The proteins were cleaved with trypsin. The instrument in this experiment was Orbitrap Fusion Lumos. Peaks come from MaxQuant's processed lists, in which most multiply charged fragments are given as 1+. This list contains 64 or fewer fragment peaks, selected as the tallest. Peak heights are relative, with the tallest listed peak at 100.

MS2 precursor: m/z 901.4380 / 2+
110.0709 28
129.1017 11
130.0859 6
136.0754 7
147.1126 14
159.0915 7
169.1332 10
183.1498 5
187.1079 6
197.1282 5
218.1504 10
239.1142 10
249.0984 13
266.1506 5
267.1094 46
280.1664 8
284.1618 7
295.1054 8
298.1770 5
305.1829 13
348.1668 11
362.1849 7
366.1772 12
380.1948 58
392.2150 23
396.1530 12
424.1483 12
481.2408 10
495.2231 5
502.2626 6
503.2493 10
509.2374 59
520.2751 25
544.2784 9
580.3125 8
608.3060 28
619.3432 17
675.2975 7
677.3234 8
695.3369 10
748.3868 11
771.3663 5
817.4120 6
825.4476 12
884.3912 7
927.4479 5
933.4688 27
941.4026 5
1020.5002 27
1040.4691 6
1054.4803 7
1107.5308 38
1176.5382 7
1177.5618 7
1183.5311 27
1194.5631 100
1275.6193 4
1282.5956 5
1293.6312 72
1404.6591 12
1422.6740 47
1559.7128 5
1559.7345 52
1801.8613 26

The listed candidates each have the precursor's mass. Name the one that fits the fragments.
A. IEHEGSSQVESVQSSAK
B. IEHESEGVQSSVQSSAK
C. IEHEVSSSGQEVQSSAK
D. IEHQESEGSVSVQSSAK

The peptide is IEHEVSSSGQEVQSSAK (C). b and y ions with a match: 13 for A, 13 for B, 21 for C and 11 for D.

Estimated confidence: 90%
Interpreted peaks: 147.1126: y1, 218.1504: y2, 305.1829: y3, 392.2150: y4, 520.2751: y5, 619.3432: y6, 748.3868: y7, 933.4688: y9, 1020.5002: y10, 1107.5308: y11, 1194.5631: y12, 1293.6312: y13, 1422.6740: y14, 1559.7345: y15, 380.1948: b3, 509.2374: b4, 608.3060: b5, 695.3369: b6, 1054.4803: b10, 1183.5311: b11, 1282.5956: b12, 129.1017: y1-H2O, 130.0859: y1-NH3, 502.2626: y5-H2O, 503.2493: y5-NH3, 1275.6193: y13-H2O, 1404.6591: y14-H2O, 771.3663: y15-H2O++, 362.1849: b3-H2O, 677.3234: b6-H2O, 481.2408: a4, 580.3125: a5, 1801.8613: precursor, 187.1079: int(VS), 239.1142: int(EH-CO), 249.0984: int(EH-H2O), 267.1094: int(EH), 348.1668: int(HEV-H2O), 366.1772: int(HEV), 396.1530: int(EHE), 495.2231: int(EHEV), 110.0709: imm(H)